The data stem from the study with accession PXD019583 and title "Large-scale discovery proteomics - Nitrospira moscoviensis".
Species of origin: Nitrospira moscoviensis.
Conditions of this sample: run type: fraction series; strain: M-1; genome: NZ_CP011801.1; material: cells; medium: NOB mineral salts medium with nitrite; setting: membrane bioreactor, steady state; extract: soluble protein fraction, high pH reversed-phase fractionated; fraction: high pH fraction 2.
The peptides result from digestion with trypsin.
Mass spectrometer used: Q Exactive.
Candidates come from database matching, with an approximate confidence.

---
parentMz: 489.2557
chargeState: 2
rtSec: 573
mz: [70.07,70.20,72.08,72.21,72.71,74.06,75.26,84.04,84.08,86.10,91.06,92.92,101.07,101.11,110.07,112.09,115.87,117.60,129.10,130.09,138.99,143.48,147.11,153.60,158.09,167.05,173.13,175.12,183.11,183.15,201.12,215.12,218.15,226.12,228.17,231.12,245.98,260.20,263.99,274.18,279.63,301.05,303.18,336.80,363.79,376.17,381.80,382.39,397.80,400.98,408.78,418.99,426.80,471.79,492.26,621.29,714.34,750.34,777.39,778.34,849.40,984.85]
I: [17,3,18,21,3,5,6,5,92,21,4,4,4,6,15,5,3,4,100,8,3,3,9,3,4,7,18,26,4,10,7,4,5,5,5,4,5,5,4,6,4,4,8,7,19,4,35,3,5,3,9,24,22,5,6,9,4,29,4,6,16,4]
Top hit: KVEEVMSR
Probability: 0.99
Modifications: none | Mass error: -4.4 ppm | Matched intensity: 31%
Explained peaks:
72.08 → imm(V)
84.04 → imm(E-18)
84.08 → imm(K-17)
101.11 → a1
112.09 → imm(R-17)
158.09 → y1-17
175.12 → y1
228.17 → b2
492.26 → y4
621.29 → y5
750.34 → y6
849.40 → y7